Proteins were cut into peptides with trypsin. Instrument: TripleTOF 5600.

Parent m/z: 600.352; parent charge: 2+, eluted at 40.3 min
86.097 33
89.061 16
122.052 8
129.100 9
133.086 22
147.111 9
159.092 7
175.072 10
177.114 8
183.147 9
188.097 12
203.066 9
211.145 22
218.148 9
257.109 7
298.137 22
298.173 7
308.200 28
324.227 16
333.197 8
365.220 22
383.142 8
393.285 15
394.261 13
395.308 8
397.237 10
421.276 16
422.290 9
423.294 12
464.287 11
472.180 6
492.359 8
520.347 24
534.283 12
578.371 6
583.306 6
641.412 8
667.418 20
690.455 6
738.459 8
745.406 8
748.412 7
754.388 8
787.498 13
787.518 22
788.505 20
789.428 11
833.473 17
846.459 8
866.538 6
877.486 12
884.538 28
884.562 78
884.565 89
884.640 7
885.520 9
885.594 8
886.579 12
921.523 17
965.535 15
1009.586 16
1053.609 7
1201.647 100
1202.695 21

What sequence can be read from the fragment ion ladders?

Precursor m/z 600.352, charge 2+, neutral mass 1198.689 Da.

y ladder as read from the C-terminus, with water plus a proton (19.018) as the base:
y1 147.111: +128.093 = K
y2 218.148: +71.037 = A
y3 365.220: +147.072 = F
y4 464.287: +99.067 = V
y6 690.455: +226.168 = a mass that would fit L/I + L/I
y7 787.498: +97.043 = P
y8 884.562: +97.064 = P
Intact peptide (MH+) less the final y ion: 315.13 = maybe E + W; order not shown

With a proton (1.007) as the starting point, the b ladder from the N-terminus reads:
b2 203.066: +202.059 = maybe A + M, or D + S; order not shown
b? 1053.609: +850.543 = a stretch that the mass alone does not identify
From the last b ion up to MH+ less water: 128.08 = K

b 203.066 plus y 884.562 differs from the neutral mass plus two protons by 113.08 = L/I

Putting the steps together: [202.059 Da]LPP[226.168 Da]VFAK. This is not a full sequence. I and L are not distinguished.

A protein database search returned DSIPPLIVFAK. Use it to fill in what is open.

202.059 Da is DS, whose residues add up to 202.059.
226.168 Da is LI, whose residues add up to 226.168.
Calculated mass 1198.696 Da; observed 1198.689 Da.

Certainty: 99%
Annotated peaks: y8 at 884.562, Imm-L/I at 86.097, internal PPLIV at 520.347, y3 at 365.220, b3-H2O at 298.137, internal PPLIVF at 667.418, internal PLI at 324.227, y7(2+) at 394.261, y7 at 787.498, internal PLIV at 423.294, y4 at 464.287, a2 at 175.072, y1 at 147.111, b2 at 203.066, y2 at 218.148, b10 at 1053.609, y6 at 690.455